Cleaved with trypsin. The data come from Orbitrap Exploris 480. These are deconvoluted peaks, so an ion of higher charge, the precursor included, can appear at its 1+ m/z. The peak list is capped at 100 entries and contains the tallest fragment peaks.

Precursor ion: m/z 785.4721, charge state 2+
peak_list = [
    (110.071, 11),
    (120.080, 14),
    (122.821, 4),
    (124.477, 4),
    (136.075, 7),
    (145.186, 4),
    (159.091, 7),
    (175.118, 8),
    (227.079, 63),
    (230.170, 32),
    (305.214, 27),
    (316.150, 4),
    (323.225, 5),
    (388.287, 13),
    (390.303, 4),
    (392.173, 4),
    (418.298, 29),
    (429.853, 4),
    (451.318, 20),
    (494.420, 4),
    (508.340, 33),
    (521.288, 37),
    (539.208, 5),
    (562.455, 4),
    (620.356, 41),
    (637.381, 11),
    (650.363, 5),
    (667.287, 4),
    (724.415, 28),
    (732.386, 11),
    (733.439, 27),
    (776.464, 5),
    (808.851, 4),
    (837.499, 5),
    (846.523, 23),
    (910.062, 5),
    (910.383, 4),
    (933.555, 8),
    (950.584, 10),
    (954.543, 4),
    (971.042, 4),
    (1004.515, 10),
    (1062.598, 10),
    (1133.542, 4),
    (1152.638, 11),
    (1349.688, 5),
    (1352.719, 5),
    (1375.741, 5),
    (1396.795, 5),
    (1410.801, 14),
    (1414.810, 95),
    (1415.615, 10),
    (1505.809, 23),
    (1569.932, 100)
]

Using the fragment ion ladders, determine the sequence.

Precursor neutral mass is 1568.930 Da (m/z 785.4721, charge state 2+).

Start at 19.018 (water plus a proton) and follow the y series from the C-terminus:
y1 451.318: +432.300 = K(+304.21)
y2 508.340: +57.022 = G
y3 637.381: +129.041 = E
y4 724.415: +87.034 = S
y5 837.499: +113.084 = L/I
y6 950.584: +113.085 = L/I
y8 1152.638: +202.054 = a gap, perhaps D + S
From the last y ion up to MH+: 417.30 = L/I with the terminal +304.21

Here is the b series, read from the N-terminus and starting from a proton (1.007):
b1 418.298: +417.291 = L/I with the terminal +304.21
b3 620.356: +202.058 = a gap, perhaps A + M, or D + S
b4 733.439: +113.083 = L/I
b5 846.523: +113.084 = L/I
b6 933.555: +87.032 = S
b7 1062.598: +129.043 = E
MH+ - H2O - last b ion: 489.33 = a gap, perhaps G + K(+304.21)

From these steps alone: (+304.21)-L[202.058 Da]LLSEGK(+304.21). I and L are not distinguished.

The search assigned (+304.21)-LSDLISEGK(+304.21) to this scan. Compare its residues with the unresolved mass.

202.058 Da is SD, whose residues add up to 202.059.
Calculated mass 1568.927 Da; observed 1568.930 Da.

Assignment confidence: confident, 99%
Annotated peaks: 451.318 y1 +K(+304.21); 508.340 y2 +G; 637.381 y3 +E; 724.415 y4 +S; 837.499 y5 +I; 950.584 y6 +L; 1152.638 y8 +SD; 418.298 b1 +(+304.21)-L; 620.356 b3 +SD; 733.439 b4 +L; 846.523 b5 +I; 933.555 b6 +S; 1062.598 b7 +E; 390.303 a1; 776.464 parent-H2O^2; 1569.932 parent; 316.150 SDL internal; 305.214 tag ion